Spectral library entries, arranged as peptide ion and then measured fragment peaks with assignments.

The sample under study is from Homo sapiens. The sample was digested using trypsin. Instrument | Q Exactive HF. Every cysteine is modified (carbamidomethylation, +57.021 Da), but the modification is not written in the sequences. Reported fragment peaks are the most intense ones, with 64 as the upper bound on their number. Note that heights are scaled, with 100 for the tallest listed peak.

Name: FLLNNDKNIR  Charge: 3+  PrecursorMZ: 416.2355
102.193 ... 1
110.071 ... 3
112.727 ... 2
117.299 ... 2
120.071 ... 3
120.081 ... 100 <F immonium>
129.102 ... 19
130.086 ... 3
136.076 ... 3
141.102 ... 2
141.969 ... 2
143.117 ... 14
147.113 ... 5
158.092 ... 2 <y1-17>
169.133 ... 8
171.112 ... 3
175.119 ... 13 <y1>
183.113 ... 4
189.123 ... 2
197.129 ... 3
199.180 ... 10
201.122 ... 2
209.179 ... 2
209.210 ... 2
224.182 ... 2
226.117 ... 2
228.134 ... 3 <LN internal>
229.118 ... 3
233.165 ... 21 <a2>
252.177 ... 3
255.361 ... 2
261.157 ... 8 <b2>
288.202 ... 3 <y2>
306.018 ... 3
315.177 ... 3
317.765 ... 2
380.210 ... 2 <y6^2>
398.282 ... 8
402.242 ... 7 <y3>
414.243 ... 6
428.716 ... 8 <y7-17^2>
437.229 ... 18 <y7^2>
479.763 ... 2
485.260 ... 2 <y8-17^2>
493.776 ... 14 <y8^2>
493.841 ... 2
530.340 ... 12 <y4>
538.300 ... 2
550.314 ... 3 <y9^2>
550.808 ... 2
629.369 ... 2
636.318 ... 3
645.365 ... 7 <y5>
660.955 ... 2
700.410 ... 2
759.406 ... 13 <y6>
856.421 ... 3 <y7-17>
873.454 ... 12 <y7>
884.419 ... 2
965.518 ... 2
Confidence in the match: 99%

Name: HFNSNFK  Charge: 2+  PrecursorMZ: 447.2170
101.072 ... 2
110.072 ... 100 <H immonium>
120.081 ... 41 <F immonium>
129.102 ... 43 <y1-18>
130.086 ... 27 <y1-17>
136.076 ... 8
138.066 ... 3
143.118 ... 3
145.061 ... 3
147.113 ... 28 <y1>
149.023 ... 6
169.134 ... 3
175.119 ... 10
187.125 ... 2
187.144 ... 65
202.082 ... 5 <NS internal>
208.983 ... 2
212.118 ... 3
215.139 ... 9
226.117 ... 2
233.092 ... 3
235.119 ... 10
239.113 ... 2
240.134 ... 5
257.139 ... 18 <a2>
258.146 ... 8
262.119 ... 6 <FN internal>
269.111 ... 2
276.155 ... 2
285.134 ... 21 <b2>
294.181 ... 9 <y2>
307.702 ... 2
368.708 ... 3
372.224 ... 6
381.166 ... 8 <b3-18>
397.228 ... 2
399.178 ... 3 <b3>
405.212 ... 3
408.225 ... 2 <y3>
411.247 ... 2
423.224 ... 14
463.193 ... 2 <FNSN internal>
468.198 ... 2 <b4-18>
486.212 ... 6 <b4>
495.260 ... 4 <y4>
522.241 ... 2
534.249 ... 2
540.285 ... 2
551.313 ... 3
565.227 ... 2
572.257 ... 2 <a5>
582.240 ... 7 <b5-18>
592.264 ... 2 <y5-17>
600.249 ... 9 <b5>
609.295 ... 9 <y5>
614.399 ... 2
615.399 ... 6
662.351 ... 9
665.374 ... 5
680.363 ... 29
736.407 ... 7
739.349 ... 2 <y6-17>
756.375 ... 16 <y6>
793.445 ... 2
Confidence in the match: 99%

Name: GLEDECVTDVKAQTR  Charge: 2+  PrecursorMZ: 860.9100
103.076 ... 18
103.083 ... 15
129.102 ... 33
143.106 ... 16
143.118 ... 34 <a2>
171.112 ... 24 <b2>
245.077 ... 18 <ED internal>
306.021 ... 28
475.264 ... 34 <y4>
603.355 ... 30 <y5>
702.427 ... 39 <y6>
775.863 ... 26 <y13^2>
918.495 ... 100 <y8>
1017.586 ... 24 <y9>
1177.610 ... 62 <y10>
Confidence in the match: 99%

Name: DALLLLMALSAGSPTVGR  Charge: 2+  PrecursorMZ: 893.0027
102.430 ... 7
103.081 ... 8
104.589 ... 7
232.141 ... 18 <y2>
276.141 ... 8
300.156 ... 69 <b3>
305.976 ... 46
413.241 ... 59 <b4>
526.326 ... 41 <b5>
529.311 ... 40 <y5>
616.344 ... 35 <y6>
639.407 ... 16 <b6>
657.373 ... 12
673.365 ... 73 <y7>
728.411 ... 28
744.404 ... 70 <y8>
752.000 ... 9
770.442 ... 12 <b7>
831.434 ... 100 <y9>
841.485 ... 46 <b8>
944.518 ... 62 <y10>
1015.548 ... 51 <y11>
1146.600 ... 54 <y12>
1259.671 ... 33 <y13>
1602.851 ... 9
Confidence in the match: 99%

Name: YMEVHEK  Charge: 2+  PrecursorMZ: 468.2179
104.053 ... 4 <M immonium>
110.072 ... 14 <H immonium>
119.049 ... 3
128.071 ... 4
129.103 ... 9 <y1-18>
130.086 ... 3 <y1-17>
136.076 ... 100 <Y immonium>
143.081 ... 1
143.118 ... 9
145.097 ... 6
147.044 ... 2
147.113 ... 3 <y1>
171.076 ... 5
171.113 ... 2
174.092 ... 3
175.119 ... 2
193.097 ... 10
219.113 ... 64
237.134 ... 5 <VH internal>
247.107 ... 1
249.097 ... 3
258.145 ... 6 <y2-18>
261.090 ... 1 <ME internal>
263.142 ... 2
267.115 ... 44 <a2>
272.124 ... 3
276.154 ... 5 <y2>
285.119 ... 3
295.110 ... 4 <b2>
305.978 ... 1
348.167 ... 8 <EVH-18 internal>
357.183 ... 2
357.683 ... 7
366.178 ... 17 <EVH internal>
377.190 ... 1
394.170 ... 1
413.214 ... 23 <y3>
442.245 ... 6
449.215 ... 1
459.709 ... 1 <prec-17^2>
477.210 ... 3
495.219 ... 7 <EVHE internal>
497.218 ... 5 <MEVH internal>
512.285 ... 12 <y4>
600.308 ... 1
601.312 ... 4
623.314 ... 9 <y5-18>
626.258 ... 5
641.324 ... 24 <y5>
713.349 ... 4
714.362 ... 10
764.411 ... 1
772.368 ... 23 <y6>
Confidence in the match: 99%